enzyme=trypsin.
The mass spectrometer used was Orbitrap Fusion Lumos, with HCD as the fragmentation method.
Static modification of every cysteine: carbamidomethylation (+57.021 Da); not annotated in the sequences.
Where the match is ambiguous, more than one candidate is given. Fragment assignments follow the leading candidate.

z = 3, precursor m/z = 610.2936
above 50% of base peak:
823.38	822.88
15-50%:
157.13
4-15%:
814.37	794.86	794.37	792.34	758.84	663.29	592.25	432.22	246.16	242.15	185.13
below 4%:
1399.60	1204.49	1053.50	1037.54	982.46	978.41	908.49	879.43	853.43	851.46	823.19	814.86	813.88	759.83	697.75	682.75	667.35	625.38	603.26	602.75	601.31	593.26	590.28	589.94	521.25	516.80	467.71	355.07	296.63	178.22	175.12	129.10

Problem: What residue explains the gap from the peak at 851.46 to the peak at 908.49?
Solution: Difference 57.03, in line with glycine (G) (residue mass 57.02).

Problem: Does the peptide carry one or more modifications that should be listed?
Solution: None.

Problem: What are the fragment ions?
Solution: [(175.12, "y1"), (246.16, "y2"), (432.22, "y4"), (592.25, "y5"), (296.63, "y5 2+"), (663.29, "y6"), (792.34, "y7"), (978.41, "y9"), (1204.49, "y11"), (602.75, "y11 2+"), (758.84, "y14 2+"), (794.37, "y15 2+"), (822.88, "y16 2+"), (879.43, "y17 2+"), (185.13, "b2"), (242.15, "b3"), (625.38, "b7"), (851.46, "b9"), (908.49, "b10"), (1037.54, "b11"), (813.88, "y16-H2O 2+"), (814.37, "y16-NH3 2+"), (157.13, "a2"), (823.38, "y16 2+ isotope")]

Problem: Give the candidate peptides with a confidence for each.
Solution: ALGAGRVPEGEEACGEAR
Confidence in the match: 99%

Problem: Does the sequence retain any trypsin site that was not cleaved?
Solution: 1, on the C-terminal side of R6.

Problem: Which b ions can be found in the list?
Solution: b2, b3, b7, b9, b10 and b11.

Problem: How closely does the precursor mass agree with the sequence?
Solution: The calculated value is m/z 610.2917, and the resulting error is +3.1 ppm.